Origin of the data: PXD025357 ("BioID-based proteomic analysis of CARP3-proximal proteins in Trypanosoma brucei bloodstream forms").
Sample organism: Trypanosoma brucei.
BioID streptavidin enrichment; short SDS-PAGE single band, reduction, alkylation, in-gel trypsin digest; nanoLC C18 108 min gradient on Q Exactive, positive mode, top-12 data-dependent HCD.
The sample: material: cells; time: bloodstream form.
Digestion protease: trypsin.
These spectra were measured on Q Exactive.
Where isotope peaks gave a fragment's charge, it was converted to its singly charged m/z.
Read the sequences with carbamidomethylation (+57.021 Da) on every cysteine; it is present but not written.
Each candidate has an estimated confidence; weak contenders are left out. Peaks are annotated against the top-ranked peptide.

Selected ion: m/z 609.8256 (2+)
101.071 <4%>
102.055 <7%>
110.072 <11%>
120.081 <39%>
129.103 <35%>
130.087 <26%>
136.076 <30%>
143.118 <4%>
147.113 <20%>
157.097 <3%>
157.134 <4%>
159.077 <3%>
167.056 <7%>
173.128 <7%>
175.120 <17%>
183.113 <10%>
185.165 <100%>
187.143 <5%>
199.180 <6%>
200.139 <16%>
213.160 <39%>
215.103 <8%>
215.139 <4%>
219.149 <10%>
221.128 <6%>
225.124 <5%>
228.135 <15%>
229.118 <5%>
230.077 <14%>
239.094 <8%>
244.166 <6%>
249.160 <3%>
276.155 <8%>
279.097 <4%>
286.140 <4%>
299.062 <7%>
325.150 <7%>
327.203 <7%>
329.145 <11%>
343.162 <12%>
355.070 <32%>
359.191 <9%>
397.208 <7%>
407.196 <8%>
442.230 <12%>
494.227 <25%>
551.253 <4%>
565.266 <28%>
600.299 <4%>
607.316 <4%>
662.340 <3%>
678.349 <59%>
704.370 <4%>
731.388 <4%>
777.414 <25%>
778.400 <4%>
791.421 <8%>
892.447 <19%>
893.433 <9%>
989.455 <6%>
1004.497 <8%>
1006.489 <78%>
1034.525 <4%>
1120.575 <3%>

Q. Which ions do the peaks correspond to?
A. {"102.055": "E immonium", "129.103": "y1-H2O", "130.087": "y1-NH3", "147.113": "y1", "159.077": "internal-AS", "185.165": "a2", "200.139": "internal-LN-CO", "213.160": "b2", "215.103": "internal-DV", "228.135": "internal-LN", "230.077": "internal-ND", "276.155": "y2", "327.203": "b3", "329.145": "internal-NDV", "343.162": "internal-LND", "407.196": "y3", "442.230": "b4", "494.227": "y4", "565.266": "y5", "678.349": "y6", "777.414": "y7", "892.447": "y8", "989.455": "y9-NH3", "1006.489": "y9"}

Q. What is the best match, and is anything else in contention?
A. VLNDVLASMEK
Reliability: high, 99%

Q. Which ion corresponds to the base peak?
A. The annotation at m/z 185.165 is a2, which stands for the first 2 residues (VL), charge 1+, minus CO.

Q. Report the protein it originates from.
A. Intraflagellar transport protein 122 homolog (Tb10.70.1660, Q38B65), residues 1229 to 1239.

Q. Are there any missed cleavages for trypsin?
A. It has none.

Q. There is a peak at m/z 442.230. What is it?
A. Ion b4 is the peak at m/z 442.230: the first 4 residues (VLND), charge 1+.